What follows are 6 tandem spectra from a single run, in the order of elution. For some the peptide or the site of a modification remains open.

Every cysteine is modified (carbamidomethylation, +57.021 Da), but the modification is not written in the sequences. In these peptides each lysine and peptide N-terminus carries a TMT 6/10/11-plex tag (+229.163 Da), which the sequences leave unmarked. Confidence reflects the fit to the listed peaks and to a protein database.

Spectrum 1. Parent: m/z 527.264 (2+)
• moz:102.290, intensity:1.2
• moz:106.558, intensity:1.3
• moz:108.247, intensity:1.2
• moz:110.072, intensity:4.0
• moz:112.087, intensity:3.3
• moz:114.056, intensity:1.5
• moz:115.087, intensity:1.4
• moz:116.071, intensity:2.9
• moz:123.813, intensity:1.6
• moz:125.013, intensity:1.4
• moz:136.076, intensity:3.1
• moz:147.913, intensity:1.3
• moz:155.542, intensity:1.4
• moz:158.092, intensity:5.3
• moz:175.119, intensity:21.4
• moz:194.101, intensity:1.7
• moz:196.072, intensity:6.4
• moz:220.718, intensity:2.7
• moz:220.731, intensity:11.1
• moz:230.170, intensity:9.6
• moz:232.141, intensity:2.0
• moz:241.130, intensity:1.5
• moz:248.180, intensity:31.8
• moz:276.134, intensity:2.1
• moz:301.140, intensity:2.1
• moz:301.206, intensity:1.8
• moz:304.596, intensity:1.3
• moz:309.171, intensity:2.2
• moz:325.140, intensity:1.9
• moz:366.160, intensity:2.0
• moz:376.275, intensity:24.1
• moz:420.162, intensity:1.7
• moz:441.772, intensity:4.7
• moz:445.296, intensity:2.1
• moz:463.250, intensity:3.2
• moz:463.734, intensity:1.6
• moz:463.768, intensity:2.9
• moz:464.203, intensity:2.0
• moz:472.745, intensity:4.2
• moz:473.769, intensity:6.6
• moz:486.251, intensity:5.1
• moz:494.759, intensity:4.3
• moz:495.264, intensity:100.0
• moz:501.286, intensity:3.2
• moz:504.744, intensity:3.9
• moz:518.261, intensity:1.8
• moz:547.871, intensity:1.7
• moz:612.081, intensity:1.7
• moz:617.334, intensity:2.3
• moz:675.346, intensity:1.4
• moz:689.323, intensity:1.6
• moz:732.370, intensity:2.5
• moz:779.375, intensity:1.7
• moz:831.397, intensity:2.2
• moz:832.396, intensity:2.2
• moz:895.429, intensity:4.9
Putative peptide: AAESSGM(ox)R (prob. 70%)
Observed mass: 1052.513 Da
Peak annotations:
• moz:102.290, intensity:1.2, ion:?
• moz:106.558, intensity:1.3, ion:?
• moz:108.247, intensity:1.2, ion:?
• moz:110.072, intensity:4.0, ion:?
• moz:112.087, intensity:3.3, ion:imm R-NH3
• moz:114.056, intensity:1.5, ion:?
• moz:115.087, intensity:1.4, ion:?
• moz:116.071, intensity:2.9, ion:?
• moz:123.813, intensity:1.6, ion:?
• moz:125.013, intensity:1.4, ion:?
• moz:136.076, intensity:3.1, ion:?
• moz:147.913, intensity:1.3, ion:?
• moz:155.542, intensity:1.4, ion:?
• moz:158.092, intensity:5.3, ion:y1-NH3
• moz:175.119, intensity:21.4, ion:y1
• moz:194.101, intensity:1.7, ion:?
• moz:196.072, intensity:6.4, ion:?
• moz:220.718, intensity:2.7, ion:?
• moz:220.731, intensity:11.1, ion:?
• moz:230.170, intensity:9.6, ion:whole tag
• moz:232.141, intensity:2.0, ion:?
• moz:241.130, intensity:1.5, ion:?
• moz:248.180, intensity:31.8, ion:?
• moz:276.134, intensity:2.1, ion:?
• moz:301.140, intensity:2.1, ion:?
• moz:301.206, intensity:1.8, ion:b1
• moz:304.596, intensity:1.3, ion:?
• moz:309.171, intensity:2.2, ion:?
• moz:325.140, intensity:1.9, ion:?
• moz:366.160, intensity:2.0, ion:?
• moz:376.275, intensity:24.1, ion:?
• moz:420.162, intensity:1.7, ion:?
• moz:441.772, intensity:4.7, ion:?
• moz:445.296, intensity:2.1, ion:?
• moz:463.250, intensity:3.2, ion:?
• moz:463.734, intensity:1.6, ion:?
• moz:463.768, intensity:2.9, ion:?
• moz:464.203, intensity:2.0, ion:?
• moz:472.745, intensity:4.2, ion:?
• moz:473.769, intensity:6.6, ion:?
• moz:486.251, intensity:5.1, ion:?
• moz:494.759, intensity:4.3, ion:?
• moz:495.264, intensity:100.0, ion:p-CH4SO^2+
• moz:501.286, intensity:3.2, ion:b3
• moz:504.744, intensity:3.9, ion:?
• moz:518.261, intensity:1.8, ion:p-H2O^2+
• moz:547.871, intensity:1.7, ion:?
• moz:612.081, intensity:1.7, ion:?
• moz:617.334, intensity:2.3, ion:?
• moz:675.346, intensity:1.4, ion:b5
• moz:689.323, intensity:1.6, ion:y7-CH4SO
• moz:732.370, intensity:2.5, ion:b6
• moz:779.375, intensity:1.7, ion:?
• moz:831.397, intensity:2.2, ion:?
• moz:832.396, intensity:2.2, ion:?
• moz:895.429, intensity:4.9, ion:?

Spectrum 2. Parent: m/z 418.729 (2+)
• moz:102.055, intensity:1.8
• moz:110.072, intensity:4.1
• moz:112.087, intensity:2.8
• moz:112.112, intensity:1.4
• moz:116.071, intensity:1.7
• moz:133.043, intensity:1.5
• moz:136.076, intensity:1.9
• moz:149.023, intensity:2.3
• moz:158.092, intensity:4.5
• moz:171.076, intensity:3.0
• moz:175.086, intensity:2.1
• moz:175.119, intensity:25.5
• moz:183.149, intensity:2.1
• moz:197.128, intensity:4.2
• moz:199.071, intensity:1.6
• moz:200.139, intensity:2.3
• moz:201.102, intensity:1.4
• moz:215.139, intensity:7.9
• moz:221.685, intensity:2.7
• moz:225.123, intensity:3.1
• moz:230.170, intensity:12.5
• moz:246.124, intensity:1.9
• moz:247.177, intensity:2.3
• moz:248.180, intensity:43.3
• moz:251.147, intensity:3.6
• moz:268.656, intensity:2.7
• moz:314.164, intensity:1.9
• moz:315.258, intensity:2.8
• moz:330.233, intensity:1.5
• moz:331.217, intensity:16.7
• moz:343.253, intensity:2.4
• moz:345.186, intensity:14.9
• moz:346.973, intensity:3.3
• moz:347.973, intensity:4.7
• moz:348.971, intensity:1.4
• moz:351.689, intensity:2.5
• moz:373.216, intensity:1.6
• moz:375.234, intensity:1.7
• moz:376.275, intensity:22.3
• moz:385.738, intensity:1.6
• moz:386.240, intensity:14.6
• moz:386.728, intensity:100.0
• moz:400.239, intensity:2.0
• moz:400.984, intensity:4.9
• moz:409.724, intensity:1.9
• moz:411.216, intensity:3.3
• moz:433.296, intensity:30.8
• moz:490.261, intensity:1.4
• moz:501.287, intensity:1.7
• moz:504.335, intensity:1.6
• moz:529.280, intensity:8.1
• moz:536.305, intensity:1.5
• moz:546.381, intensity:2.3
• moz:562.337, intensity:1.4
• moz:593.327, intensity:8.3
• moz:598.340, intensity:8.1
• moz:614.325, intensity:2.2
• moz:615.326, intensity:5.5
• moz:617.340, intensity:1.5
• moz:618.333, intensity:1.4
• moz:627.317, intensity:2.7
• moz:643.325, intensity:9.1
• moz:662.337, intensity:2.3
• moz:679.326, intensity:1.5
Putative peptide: unidentified
Observed mass: 835.443 Da

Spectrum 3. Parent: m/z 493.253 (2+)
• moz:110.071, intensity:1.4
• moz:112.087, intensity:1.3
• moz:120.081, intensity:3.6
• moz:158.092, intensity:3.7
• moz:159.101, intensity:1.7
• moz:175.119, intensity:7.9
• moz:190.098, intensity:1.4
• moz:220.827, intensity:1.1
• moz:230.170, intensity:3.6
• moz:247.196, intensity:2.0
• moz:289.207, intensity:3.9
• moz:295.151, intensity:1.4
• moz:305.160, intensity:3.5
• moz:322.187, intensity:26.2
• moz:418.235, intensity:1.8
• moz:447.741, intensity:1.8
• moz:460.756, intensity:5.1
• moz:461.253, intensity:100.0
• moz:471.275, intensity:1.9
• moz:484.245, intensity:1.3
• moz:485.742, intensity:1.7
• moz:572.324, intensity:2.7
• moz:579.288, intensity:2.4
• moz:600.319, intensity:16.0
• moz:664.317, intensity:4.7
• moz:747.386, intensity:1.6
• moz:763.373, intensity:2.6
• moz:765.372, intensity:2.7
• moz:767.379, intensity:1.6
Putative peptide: unassigned
Observed mass: 984.491 Da

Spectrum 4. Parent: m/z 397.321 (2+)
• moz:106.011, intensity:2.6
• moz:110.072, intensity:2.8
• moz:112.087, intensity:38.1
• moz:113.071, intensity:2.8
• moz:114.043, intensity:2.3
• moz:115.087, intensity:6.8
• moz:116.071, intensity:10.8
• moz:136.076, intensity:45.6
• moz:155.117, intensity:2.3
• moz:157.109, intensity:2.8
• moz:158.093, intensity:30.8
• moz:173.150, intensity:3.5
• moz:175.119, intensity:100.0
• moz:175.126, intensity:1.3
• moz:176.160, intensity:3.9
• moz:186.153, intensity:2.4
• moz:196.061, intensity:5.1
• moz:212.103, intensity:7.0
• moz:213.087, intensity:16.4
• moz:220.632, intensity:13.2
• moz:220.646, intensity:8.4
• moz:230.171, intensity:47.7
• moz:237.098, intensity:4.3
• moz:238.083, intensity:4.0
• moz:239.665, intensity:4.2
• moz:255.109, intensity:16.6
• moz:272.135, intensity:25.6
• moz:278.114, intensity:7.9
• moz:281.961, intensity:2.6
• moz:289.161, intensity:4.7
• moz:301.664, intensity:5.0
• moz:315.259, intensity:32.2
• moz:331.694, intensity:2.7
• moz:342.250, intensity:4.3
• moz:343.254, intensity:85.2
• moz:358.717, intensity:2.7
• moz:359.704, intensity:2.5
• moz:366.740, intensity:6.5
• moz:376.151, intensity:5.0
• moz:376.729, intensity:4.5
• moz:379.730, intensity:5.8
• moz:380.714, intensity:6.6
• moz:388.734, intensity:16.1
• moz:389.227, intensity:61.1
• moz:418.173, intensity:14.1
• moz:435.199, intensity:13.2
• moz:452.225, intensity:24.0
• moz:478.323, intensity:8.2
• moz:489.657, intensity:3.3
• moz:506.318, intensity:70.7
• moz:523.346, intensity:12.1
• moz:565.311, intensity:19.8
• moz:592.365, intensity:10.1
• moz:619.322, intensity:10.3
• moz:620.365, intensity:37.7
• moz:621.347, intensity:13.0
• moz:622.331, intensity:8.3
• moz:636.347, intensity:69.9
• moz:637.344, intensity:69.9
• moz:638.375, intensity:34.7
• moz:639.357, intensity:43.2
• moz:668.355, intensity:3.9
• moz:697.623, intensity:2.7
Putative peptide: unidentified
Observed mass: 792.627 Da

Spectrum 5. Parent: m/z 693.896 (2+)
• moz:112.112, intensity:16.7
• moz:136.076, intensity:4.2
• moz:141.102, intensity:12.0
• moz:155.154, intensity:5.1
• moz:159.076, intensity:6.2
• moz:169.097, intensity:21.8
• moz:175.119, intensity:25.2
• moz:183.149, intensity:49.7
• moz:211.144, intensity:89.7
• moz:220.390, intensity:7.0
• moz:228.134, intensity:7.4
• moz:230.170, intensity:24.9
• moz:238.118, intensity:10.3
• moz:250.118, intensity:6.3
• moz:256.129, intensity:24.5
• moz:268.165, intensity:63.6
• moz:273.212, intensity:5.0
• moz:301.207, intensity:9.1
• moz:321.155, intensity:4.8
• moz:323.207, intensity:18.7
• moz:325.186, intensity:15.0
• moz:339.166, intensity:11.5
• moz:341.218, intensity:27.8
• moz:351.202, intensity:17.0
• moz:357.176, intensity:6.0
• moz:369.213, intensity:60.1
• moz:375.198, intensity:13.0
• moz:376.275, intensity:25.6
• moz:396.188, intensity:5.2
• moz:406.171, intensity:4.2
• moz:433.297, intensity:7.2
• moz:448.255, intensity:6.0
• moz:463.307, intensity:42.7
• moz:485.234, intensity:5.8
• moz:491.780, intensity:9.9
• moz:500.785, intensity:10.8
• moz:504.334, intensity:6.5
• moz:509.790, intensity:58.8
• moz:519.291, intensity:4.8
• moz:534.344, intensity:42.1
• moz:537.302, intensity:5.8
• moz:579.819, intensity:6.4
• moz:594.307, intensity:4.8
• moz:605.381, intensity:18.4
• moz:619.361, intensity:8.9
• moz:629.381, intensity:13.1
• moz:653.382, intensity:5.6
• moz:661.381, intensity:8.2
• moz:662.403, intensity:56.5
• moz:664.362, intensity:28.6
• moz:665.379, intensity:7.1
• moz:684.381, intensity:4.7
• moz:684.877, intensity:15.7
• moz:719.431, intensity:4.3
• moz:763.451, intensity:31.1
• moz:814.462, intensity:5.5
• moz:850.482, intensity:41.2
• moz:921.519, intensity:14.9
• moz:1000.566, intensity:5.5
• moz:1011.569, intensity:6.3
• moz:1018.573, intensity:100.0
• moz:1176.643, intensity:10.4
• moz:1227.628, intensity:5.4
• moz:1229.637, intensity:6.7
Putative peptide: no reliable match
Observed mass: 1385.777 Da

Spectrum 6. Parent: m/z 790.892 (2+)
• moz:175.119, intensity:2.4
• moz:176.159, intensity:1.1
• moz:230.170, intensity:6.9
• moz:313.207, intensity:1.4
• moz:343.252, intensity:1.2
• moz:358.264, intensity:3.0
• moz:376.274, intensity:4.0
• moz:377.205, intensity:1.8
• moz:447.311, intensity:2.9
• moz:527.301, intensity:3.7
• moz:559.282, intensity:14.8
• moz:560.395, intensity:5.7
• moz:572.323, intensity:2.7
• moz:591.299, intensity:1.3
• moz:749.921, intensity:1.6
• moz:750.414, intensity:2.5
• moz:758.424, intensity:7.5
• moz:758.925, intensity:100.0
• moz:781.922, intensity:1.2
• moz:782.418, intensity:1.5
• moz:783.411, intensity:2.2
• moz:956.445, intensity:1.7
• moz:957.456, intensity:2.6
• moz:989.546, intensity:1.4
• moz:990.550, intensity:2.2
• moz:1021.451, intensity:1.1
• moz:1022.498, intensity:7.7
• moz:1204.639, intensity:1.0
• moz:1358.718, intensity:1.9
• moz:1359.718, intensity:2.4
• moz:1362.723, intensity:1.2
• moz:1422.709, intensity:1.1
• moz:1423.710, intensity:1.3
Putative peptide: LNDTYADPTGER (prob. 75%)
Observed mass: 1579.769 Da
Peak annotations:
• moz:175.119, intensity:2.4, ion:y1
• moz:176.159, intensity:1.1, ion:?
• moz:230.170, intensity:6.9, ion:whole tag
• moz:313.207, intensity:1.4, ion:?
• moz:343.252, intensity:1.2, ion:b1
• moz:358.264, intensity:3.0, ion:?
• moz:376.274, intensity:4.0, ion:?
• moz:377.205, intensity:1.8, ion:?
• moz:447.311, intensity:2.9, ion:?
• moz:527.301, intensity:3.7, ion:?
• moz:559.282, intensity:14.8, ion:y5
• moz:560.395, intensity:5.7, ion:?
• moz:572.323, intensity:2.7, ion:b3
• moz:591.299, intensity:1.3, ion:?
• moz:749.921, intensity:1.6, ion:?
• moz:750.414, intensity:2.5, ion:?
• moz:758.424, intensity:7.5, ion:?
• moz:758.925, intensity:100.0, ion:?
• moz:781.922, intensity:1.2, ion:?
• moz:782.418, intensity:1.5, ion:?
• moz:783.411, intensity:2.2, ion:?
• moz:956.445, intensity:1.7, ion:?
• moz:957.456, intensity:2.6, ion:?
• moz:989.546, intensity:1.4, ion:?
• moz:990.550, intensity:2.2, ion:?
• moz:1021.451, intensity:1.1, ion:?
• moz:1022.498, intensity:7.7, ion:b7
• moz:1204.639, intensity:1.0, ion:?
• moz:1358.718, intensity:1.9, ion:?
• moz:1359.718, intensity:2.4, ion:?
• moz:1362.723, intensity:1.2, ion:?
• moz:1422.709, intensity:1.1, ion:?
• moz:1423.710, intensity:1.3, ion:?

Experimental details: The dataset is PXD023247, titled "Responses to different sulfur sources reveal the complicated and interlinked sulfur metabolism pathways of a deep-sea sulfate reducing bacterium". Species of origin: Oceanidesulfovibrio marinus. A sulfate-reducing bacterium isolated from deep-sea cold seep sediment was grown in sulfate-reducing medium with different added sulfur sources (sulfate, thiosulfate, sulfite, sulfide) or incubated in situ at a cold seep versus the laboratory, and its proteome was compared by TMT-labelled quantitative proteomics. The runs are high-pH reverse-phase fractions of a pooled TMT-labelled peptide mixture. Sample conditions: run type: fraction series; strain: CS1; material: cells. Enzyme used for proteolysis: trypsin. Mass spectrometer Q Exactive Plus, fragmentation HCD.